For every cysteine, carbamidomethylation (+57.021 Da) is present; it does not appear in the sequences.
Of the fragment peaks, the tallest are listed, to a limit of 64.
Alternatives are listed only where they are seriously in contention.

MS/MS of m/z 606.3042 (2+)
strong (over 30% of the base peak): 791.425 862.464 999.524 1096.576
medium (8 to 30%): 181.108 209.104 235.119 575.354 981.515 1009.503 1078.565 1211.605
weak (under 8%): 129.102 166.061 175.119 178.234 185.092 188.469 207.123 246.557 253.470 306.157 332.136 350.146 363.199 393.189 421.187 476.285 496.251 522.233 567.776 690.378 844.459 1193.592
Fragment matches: y1 +R at 175.12 | y3 +TS at 363.20 | y4 +I at 476.29 | y5 +V at 575.35 | y6 +D at 690.38 | y7 +T at 791.43 | y8 +A at 862.46 | y9 +H at 999.52 | y10 +P at 1096.58 | b3 +DPH at 350.15 | b4 +A at 421.19 | b5 +T at 522.23 | y8-H2O at 844.46 | y9-H2O at 981.52 | y10-H2O at 1078.57 | b3-H2O at 332.14 | a2 at 185.09 | a4 at 393.19 | prec at 1211.61 | internal-HA-CO at 181.11 | internal-PH-CO at 207.12 | internal-HA at 209.10 | internal-PH at 235.12 | internal-PHA at 306.16
Interpretation: DPHATDVITSR
Assignment confidence: confident
Modifications: none; Formula: C50H82N16O19; Calculated mass: 1210.5942 Da; Share of listed intensity explained: 90%; Backbone bonds with an ion: 9 of 10; From protein: La-related protein 1-like (LOC113508673, A0A7E5X2W4); Order taken from the database: T9-S10

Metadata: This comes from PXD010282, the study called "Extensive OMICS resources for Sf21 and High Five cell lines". The study's record names Spodoptera frugiperda and Trichoplusia ni. Sample details: strain: High Five; material: cells; extract: tryptic peptides, high pH reversed-phase prefractionated; method: MaxQuant Andromeda peak list, HCD FTMS. The protease here was trypsin. Processing: isotope clusters collapsed and converted to charge 1; other peaks left as measured.